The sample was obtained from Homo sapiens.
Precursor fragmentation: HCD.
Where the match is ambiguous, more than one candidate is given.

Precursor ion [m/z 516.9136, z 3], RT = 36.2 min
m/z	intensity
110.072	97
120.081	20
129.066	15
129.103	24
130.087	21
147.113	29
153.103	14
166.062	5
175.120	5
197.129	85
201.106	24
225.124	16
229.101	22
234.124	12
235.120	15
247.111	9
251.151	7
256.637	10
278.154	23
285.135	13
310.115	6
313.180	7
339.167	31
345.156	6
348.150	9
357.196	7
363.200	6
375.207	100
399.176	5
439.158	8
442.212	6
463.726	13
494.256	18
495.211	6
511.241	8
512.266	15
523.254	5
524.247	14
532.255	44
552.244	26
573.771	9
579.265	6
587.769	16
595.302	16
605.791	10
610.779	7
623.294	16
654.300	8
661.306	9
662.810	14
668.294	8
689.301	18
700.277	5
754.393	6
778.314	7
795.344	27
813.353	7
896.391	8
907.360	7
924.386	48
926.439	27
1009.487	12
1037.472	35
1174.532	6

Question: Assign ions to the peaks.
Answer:
m/z 147.113: y1 +K
m/z 278.154: y2 +M
m/z 375.207: y3 +P
m/z 512.266: y4 +H
m/z 256.637: y4^2
m/z 313.180: y5^2 +L
m/z 754.393: y6 +E
m/z 926.439: y8 +GD
m/z 463.726: y8^2
m/z 532.255: y9^2 +H
m/z 605.791: y10^2 +F
m/z 662.810: y11^2 +N
m/z 442.212: y11^3
m/z 225.124: b2 +(-17.03)-QI
m/z 339.167: b3 +N
m/z 623.294: b5 +FH
m/z 795.344: b7 +GD
m/z 924.386: b8 +E
m/z 1037.472: b9 +L
m/z 1174.532: b10 +H
m/z 587.769: b10^2
m/z 129.103: y1-H2O
m/z 130.087: y1-NH3
m/z 357.196: y3-H2O
m/z 494.256: y4-H2O
m/z 523.254: y9-H2O^2
m/z 654.300: y11-NH3^2
m/z 778.314: b7-NH3
m/z 907.360: b8-NH3
m/z 197.129: a2
m/z 595.302: a5
m/z 896.391: a8
m/z 511.241: precursor-NH3^3
m/z 201.106: internal-PM-CO
m/z 229.101: internal-PM
m/z 235.120: internal-HP
m/z 251.151: internal-LH
m/z 285.135: internal-FH
m/z 310.115: internal-HGD
m/z 399.176: internal-NFH
m/z 439.158: internal-HGDE
m/z 110.072: imm(H)
m/z 120.081: imm(F)

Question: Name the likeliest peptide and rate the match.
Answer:
- (-17.03)-QINFHGDELHPMK | 99%